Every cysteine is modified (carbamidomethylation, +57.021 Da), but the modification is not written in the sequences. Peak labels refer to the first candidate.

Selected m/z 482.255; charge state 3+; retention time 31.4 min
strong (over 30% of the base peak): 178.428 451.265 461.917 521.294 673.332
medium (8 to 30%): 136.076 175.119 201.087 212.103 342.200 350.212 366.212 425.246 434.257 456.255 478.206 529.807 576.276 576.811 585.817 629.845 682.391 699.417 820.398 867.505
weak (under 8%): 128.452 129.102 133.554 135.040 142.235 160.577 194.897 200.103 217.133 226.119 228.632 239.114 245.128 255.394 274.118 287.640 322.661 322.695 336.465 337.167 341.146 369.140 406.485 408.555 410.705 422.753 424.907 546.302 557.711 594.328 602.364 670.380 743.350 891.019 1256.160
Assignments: 175.119 = y1+ +R; 322.695 = y5++; 366.212 = y6++ +S; 422.753 = y7++ +L; 451.265 = y8++ +G; 529.807 = y9++ +R[Deamidated]; 594.328 = y10++ +E; 629.845 = y11++ +A; 521.294 = y9-NH3++; 585.817 = y10-NH3++; 369.140 = b4-H2O+
Interpretation: EGAER[Deamidated]GLSAIRER (0.90)
PTMs: citrullination on R5 | Molecular formula: C58H101N21O22 | Calculated monoisotopic mass: 1443.7430 Da | Share of listed intensity explained: 31% | Protein match: Apolipoprotein E (APOE, P02649) | Residues: 186-198 | Taxon: Homo sapiens | Neutral mass: 1443.743 Da | Residues the ladder does not order: E1-G2, A9-E12

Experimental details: Sample: Homo sapiens. Sample details: material: synovial fluid, immunoprecipitated; clinical group: rheumatoid arthritis. The protease used was trypsin. Acquisition details: instrument Orbitrap Fusion Lumos, fragmentation HCD.